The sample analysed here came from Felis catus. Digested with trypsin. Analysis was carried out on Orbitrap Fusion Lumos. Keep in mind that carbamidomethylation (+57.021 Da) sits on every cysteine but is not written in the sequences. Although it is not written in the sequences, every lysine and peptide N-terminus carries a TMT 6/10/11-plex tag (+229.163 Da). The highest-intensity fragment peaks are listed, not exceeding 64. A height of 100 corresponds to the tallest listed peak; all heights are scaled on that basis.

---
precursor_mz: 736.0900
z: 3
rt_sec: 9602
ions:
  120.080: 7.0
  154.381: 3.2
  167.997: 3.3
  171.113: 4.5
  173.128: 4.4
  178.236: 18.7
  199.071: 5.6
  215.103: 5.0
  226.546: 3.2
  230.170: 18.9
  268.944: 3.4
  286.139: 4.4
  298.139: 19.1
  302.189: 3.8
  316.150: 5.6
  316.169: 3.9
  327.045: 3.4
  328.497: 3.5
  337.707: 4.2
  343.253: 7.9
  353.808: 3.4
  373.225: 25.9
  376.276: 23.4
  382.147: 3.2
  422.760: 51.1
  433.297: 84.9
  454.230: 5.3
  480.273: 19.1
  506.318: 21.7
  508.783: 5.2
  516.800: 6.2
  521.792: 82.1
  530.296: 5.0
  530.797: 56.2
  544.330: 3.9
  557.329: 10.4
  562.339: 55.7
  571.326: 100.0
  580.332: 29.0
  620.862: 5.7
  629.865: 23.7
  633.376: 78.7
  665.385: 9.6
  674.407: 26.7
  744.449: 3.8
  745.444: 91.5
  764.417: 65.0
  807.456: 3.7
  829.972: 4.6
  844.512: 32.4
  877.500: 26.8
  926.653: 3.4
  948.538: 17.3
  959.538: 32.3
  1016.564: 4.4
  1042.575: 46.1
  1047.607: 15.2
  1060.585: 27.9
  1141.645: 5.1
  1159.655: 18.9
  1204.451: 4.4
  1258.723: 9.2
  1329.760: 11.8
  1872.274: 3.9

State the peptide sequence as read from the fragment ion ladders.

The neutral mass is 2205.248 Da for the 3+ precursor at m/z 736.0900.

The y ladder begins at 19.018 (water plus a proton) and is read from the C-terminus:
y1 376.276: +357.258 = K(+229.16)
y2 433.297: +57.021 = G
y3 562.339: +129.042 = E
y4 633.376: +71.037 = A
y5 764.417: +131.041 = M
y6 877.500: +113.083 = L/I
y7 948.538: +71.038 = A
y8 1047.607: +99.069 = V
From: last y ion; to: whole peptide (MH+); difference: 1158.65 = a gap, not read here

b series, read from the N-terminus, beginning at a proton (1.007):
b1 343.253: +342.246 = L/I with the terminal +229.16
b2 506.318: +163.065 = Y
b4 674.407: +168.089 = a gap, perhaps A + P
b5 745.444: +71.037 = A
b6 844.512: +99.068 = V
b7 959.538: +115.026 = D
b8 1060.585: +101.047 = T
b9 1159.655: +99.070 = V
b10 1258.723: +99.068 = V
b11 1329.760: +71.037 = A

Putting the steps together: LY<168.089>AVDTVVALMAEGK. This is not a full sequence. I and L are not distinguished.

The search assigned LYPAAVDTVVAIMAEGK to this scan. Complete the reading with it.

Gap 168.089 -> PA (168.090)
Whole peptide: calculated 2205.248 Da, measured 2205.248.

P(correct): 99%
Ion assignments:
m/z 376.276: y1
m/z 433.297: y2
m/z 562.339: y3
m/z 633.376: y4
m/z 764.417: y5
m/z 877.500: y6
m/z 948.538: y7
m/z 1047.607: y8
m/z 343.253: b1
m/z 506.318: b2
m/z 674.407: b4
m/z 745.444: b5
m/z 844.512: b6
m/z 959.538: b7
m/z 1060.585: b8
m/z 1159.655: b9
m/z 1258.723: b10
m/z 1329.760: b11
m/z 544.330: y3-H2O
m/z 1042.575: b8-H2O
m/z 1141.645: b9-H2O
m/z 171.113: int. AV
m/z 215.103: int. VD
m/z 286.139: int. AVD
m/z 298.139: int. VDT-H2O
m/z 316.150: int. VDT
m/z 316.169: int. AIM
m/z 454.230: int. PAAVD
m/z 230.170: whole tag